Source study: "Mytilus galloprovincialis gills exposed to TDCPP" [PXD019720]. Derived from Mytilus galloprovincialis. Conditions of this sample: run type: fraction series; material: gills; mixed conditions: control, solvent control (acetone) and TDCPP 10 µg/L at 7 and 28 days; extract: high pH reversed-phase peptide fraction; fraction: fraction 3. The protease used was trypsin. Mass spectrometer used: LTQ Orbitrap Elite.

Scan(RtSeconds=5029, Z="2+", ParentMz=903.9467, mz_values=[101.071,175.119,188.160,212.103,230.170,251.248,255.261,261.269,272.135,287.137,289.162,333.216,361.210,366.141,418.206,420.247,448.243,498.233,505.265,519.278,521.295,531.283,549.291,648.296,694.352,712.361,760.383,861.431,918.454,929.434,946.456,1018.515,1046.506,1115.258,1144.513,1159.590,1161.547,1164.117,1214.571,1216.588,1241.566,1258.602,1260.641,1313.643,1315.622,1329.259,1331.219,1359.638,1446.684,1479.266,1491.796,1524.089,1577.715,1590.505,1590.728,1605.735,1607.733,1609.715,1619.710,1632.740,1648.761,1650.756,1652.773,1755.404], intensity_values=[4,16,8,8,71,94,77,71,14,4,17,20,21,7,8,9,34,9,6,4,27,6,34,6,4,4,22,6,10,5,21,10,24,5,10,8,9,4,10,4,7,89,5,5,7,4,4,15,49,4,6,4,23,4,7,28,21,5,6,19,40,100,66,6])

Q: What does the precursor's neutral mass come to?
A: Taking the proton mass 1.00728 off the m/z and then multiplying by 2 gives 1805.879 Da.

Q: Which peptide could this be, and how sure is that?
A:
* (+229.16)-MSTPNTGQLTEENR | almost certain

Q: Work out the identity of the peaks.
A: immonium Q 101.071, y1 175.119, intact tag 230.170, y2-NH3 272.135, internal TGQ 287.137, y2 289.162, a1 333.216, b1 361.210, y3 418.206, a2 420.247, b2 448.243, internal PNTGQ 498.233, a3 521.295, b3-H2O 531.283, b3 549.291, y5 648.296, b5 760.383, b6 861.431, b7 918.454, y8-NH3 929.434, y8 946.456, a8 1018.515, b8 1046.506, y10-NH3 1144.513, b9 1159.590, y10 1161.547, y11-NH3 1241.566, y11 1258.602, b10 1260.641, y12 1359.638, y13 1446.684

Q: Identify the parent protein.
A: Rootletin (MGAL_10B030738, A0A8B6DTX0), residues 96 to 109.

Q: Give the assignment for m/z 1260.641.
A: At m/z 1260.641 the ion is b10, which denotes the first 10 residues (MSTPNTGQLT), charge 1+.

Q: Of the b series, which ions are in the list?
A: b1, b2, b3, b5, b6, b7, b8, b9 and b10.

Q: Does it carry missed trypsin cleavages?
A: It has none.